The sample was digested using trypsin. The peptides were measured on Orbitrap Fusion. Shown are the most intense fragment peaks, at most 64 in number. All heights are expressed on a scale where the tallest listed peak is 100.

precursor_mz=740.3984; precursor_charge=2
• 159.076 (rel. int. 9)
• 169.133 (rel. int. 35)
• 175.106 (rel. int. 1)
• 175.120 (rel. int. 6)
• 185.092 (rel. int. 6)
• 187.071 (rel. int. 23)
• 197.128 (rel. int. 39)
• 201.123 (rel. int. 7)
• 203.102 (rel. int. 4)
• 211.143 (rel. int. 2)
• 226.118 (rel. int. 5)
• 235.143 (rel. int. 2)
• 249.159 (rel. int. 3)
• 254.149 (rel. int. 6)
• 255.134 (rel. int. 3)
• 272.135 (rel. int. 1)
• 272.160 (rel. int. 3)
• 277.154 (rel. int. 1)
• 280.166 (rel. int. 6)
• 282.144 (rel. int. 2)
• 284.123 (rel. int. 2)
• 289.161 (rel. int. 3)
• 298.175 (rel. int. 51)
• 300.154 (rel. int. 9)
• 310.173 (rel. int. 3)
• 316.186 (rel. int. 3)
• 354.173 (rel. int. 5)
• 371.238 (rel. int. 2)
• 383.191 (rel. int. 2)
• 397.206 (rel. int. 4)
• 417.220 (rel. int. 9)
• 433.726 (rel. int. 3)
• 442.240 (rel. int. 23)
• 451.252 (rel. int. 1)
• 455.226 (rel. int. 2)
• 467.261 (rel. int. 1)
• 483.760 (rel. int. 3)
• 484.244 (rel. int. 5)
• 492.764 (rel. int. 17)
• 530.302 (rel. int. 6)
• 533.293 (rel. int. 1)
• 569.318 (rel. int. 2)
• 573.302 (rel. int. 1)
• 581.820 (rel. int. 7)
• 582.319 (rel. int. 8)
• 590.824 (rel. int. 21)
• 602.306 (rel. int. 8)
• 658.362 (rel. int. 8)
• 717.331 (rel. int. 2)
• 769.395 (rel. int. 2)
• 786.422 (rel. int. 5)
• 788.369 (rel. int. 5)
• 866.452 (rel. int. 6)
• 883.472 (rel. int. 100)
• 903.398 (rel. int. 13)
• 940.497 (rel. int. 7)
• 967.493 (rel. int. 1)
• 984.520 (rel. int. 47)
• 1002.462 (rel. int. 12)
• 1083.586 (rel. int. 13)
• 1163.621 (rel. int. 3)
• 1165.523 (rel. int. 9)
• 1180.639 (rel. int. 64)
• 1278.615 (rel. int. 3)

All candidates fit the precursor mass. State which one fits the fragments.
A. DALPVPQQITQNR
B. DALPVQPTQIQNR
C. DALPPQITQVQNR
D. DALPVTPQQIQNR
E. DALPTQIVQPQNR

Option D, DALPVTPQQIQNR. For the b and y ions, the match counts are 11 for A, 13 for B, 9 for C, 16 for D and 9 for E.

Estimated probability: 99%
Fragment ions: {"y1": 175.12, "y2": 289.16, "y3": 417.22, "y4": 530.30, "y5": 658.36, "y6": 786.42, "y7": 883.47, "y7++": 442.24, "y8": 984.52, "y8++": 492.76, "y9": 1083.59, "y10": 1180.64, "y10++": 590.82, "b2": 187.07, "b3": 300.15, "b4": 397.21, "y2-NH3": 272.14, "y6-NH3": 769.40, "y7-NH3": 866.45, "y7-NH3++": 433.73, "y8-NH3": 967.49, "y8-H2O++": 483.76, "y9-H2O++": 533.29, "y10-NH3": 1163.62, "y10-H2O++": 581.82, "b3-H2O": 282.14, "a2": 159.08, "a3": 272.16, "int PV-CO": 169.13, "int PV": 197.13, "int VT": 201.12, "int LP": 211.14, "int PQ": 226.12, "int PVT-H2O": 280.17, "int PVT": 298.18, "int TPQQ": 455.23, "int PQQI": 467.26, "y10-H2O++ iso1": 582.32}